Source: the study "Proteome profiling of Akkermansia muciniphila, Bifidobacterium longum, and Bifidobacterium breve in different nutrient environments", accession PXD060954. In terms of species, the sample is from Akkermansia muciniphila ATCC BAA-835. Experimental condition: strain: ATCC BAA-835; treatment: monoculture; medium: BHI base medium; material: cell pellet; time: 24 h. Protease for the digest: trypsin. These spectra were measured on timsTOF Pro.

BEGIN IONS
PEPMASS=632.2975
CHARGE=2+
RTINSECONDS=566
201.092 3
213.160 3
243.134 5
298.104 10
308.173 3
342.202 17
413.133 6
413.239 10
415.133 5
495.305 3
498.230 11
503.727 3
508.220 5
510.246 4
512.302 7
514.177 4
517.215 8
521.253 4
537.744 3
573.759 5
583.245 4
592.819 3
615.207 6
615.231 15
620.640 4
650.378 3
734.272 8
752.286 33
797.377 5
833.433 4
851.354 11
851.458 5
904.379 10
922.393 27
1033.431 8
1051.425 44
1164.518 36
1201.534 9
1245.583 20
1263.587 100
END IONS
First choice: VLEAVHTTDC[+47.9847]K
Assignment confidence: fairly confident, 90%
Modifications: trioxidation on C10; Chemical formula: C51H86N14O21S; Cleavages seen: 9 of 10; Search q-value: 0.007; Protein's organism: Akkermansia muciniphila; Order not shown by the fragments: C10-K11
Fragment matches: {"1263.587": "prec", "1051.425": "y9", "1164.518": "y10", "752.286": "y6", "922.393": "y8", "342.202": "b3", "615.231": "y5", "851.354": "y7", "413.239": "b4", "298.104": "y2", "904.379": "y8-H2O", "734.272": "y6-H2O", "1033.431": "y9-H2O", "517.215": "y9-H2O²⁺", "512.302": "b5", "413.133": "y3", "851.458": "b8", "243.134": "int. LE", "573.759": "y10-H2O²⁺", "514.177": "y4", "213.160": "b2", "308.173": "int. AVH"}